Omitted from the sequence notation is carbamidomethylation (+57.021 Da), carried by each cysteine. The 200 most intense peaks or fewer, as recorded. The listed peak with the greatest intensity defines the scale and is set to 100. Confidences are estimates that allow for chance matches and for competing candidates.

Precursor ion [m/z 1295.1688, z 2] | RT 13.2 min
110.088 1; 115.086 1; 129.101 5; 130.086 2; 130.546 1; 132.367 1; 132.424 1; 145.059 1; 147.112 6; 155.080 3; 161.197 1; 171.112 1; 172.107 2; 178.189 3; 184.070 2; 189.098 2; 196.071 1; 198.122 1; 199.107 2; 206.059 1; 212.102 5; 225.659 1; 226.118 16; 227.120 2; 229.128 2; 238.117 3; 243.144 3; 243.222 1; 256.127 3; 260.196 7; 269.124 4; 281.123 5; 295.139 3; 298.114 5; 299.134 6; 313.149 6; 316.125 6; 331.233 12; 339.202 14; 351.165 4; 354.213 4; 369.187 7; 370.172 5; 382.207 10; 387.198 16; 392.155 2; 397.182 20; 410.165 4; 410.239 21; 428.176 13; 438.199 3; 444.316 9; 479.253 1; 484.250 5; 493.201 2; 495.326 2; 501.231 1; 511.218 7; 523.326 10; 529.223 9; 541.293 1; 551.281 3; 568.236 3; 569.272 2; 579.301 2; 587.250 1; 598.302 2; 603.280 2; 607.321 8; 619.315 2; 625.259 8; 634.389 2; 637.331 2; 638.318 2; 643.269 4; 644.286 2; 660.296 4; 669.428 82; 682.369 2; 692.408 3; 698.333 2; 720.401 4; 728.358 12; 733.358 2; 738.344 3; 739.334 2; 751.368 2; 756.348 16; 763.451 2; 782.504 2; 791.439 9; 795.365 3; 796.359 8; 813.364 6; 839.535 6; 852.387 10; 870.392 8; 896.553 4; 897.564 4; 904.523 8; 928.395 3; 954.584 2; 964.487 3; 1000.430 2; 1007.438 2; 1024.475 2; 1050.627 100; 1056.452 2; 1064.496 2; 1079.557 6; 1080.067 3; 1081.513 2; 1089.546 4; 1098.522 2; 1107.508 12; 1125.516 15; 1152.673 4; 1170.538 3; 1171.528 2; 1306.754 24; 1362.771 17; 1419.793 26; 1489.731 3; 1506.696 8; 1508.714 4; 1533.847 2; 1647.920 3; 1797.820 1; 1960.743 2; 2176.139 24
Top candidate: GSGGGVPGGSETGGLGGPGTPGGGLPQLALK (90%)
Modified residues: none
Chemical formula: C110H181N33O39
Theoretical neutral mass: 2588.3194 Da
Error: +1.4 ppm
Bonds covered: 15 of 30
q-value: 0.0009
Measured neutral mass: 2588.323 Da
Annotation: 147.112 (y1) | 260.196 (y2) | 331.233 (y3) | 444.316 (y4) | 669.428 (y6) | 782.504 (y7) | 839.535 (y8) | 896.553 (y9) | 1050.627 (y11) | 1362.771 (y15) | 1419.793 (y16) | 145.059 (b2) | 316.125 (b5) | 569.272 (b8) | 1000.430 (b13) | 1170.538 (b15) | 129.101 (y1-H2O) | 130.086 (y1-NH3) | 1079.557 (y25-NH3^2+) | 184.070 (b3-H2O) | 298.114 (b5-H2O) | 397.182 (b6-H2O) | 155.080 (internal PG) | 171.112 (internal GL) | 198.122 (internal PQ-CO) | 199.107 (internal TP) | 212.102 (internal PGG) | 226.118 (internal PQ) | 238.117 (internal PGT-H2O) | 256.127 (internal PGT) | 269.124 (internal GGPG) | 299.134 (internal PGGS) | 313.149 (internal GPGT) | 339.202 (internal LPQ) | 382.207 (internal PGGGL) | 410.239 (internal PQLA) | 428.176 (internal PGGSE) | 523.326 (internal PQLAL) | 529.223 (internal PGGSET) | 227.120 (internal PQ isotope) | 897.564 (y9 isotope) | 1080.067 (y25-NH3^2+ isotope)

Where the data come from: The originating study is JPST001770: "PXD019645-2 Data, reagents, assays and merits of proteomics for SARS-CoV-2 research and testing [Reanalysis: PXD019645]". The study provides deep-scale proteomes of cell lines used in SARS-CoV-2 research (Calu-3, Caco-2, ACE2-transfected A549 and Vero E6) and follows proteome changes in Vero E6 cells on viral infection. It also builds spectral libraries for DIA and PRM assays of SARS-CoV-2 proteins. Proteolysis was carried out with trypsin. These spectra were measured on Orbitrap Fusion Lumos.